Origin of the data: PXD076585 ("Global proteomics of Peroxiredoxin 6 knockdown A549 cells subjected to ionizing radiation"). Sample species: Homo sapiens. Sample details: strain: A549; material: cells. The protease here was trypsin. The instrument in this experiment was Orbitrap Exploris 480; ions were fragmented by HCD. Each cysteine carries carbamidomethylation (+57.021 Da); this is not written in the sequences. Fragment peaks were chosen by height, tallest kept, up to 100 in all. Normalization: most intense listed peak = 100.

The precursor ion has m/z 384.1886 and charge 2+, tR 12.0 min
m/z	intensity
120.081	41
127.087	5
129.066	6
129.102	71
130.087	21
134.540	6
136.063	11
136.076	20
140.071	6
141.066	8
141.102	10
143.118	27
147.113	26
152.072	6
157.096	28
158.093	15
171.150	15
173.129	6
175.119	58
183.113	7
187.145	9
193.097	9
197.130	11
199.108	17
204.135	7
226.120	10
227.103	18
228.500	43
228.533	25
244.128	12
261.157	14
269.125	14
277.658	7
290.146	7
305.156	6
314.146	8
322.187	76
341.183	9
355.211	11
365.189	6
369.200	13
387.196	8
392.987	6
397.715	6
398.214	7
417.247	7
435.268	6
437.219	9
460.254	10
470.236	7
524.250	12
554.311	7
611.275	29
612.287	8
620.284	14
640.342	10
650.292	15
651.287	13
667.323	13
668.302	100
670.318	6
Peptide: VGSSN(deam)FR
Match confidence: 0.99
Other contenders: none
PTMs: deamidation on N5
Chemical formula: C32H50N10O12
Calculated mass: 766.3610 Da
Precursor mass error: +2.2 ppm
Matched intensity: 47%
Cleavages seen: 6 of 6
Taxon: Homo sapiens
Neutral mass: 766.363 Da
Residues whose order the peaks leave open: none
Marked peaks:
* 120.081 = F immonium
* 129.102 = a_2
* 157.096 = b_2
* 158.093 = y_1-NH3
* 175.119 = y_1
* 226.120 = b_3-H2O
* 244.128 = b_3
* 305.156 = y_2-NH3
* 322.187 = y_2
* 437.219 = y_3
* 524.250 = y_4
* 611.275 = y_5
* 650.292 = y_6-H2O
* 668.302 = y_6